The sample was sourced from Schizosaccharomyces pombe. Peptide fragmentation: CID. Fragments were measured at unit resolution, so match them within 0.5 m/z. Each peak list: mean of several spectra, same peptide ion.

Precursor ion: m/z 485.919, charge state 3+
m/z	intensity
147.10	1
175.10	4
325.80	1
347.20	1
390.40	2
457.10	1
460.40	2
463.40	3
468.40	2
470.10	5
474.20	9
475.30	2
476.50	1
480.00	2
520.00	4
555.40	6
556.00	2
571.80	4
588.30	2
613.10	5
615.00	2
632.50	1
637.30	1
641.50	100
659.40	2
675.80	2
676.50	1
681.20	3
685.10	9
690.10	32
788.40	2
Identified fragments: 175.10 (b2) | 463.40 (y8++) | 480.00 (parent-H2O+++) | 520.00 (y9++) | 613.10 (y11++) | 641.50 (y12++) | 685.10 (y13++) | 788.40 (y7)
Peptide call: SSGDALHEAIQSLK
Conf.: 0.99
Molecular formula: C61H102N18O23
Protein: Isocitrate dehydrogenase [NAD] subunit 1, mitochondrial (idh1, O13696)
Residues: 66-79
Organism: Schizosaccharomyces pombe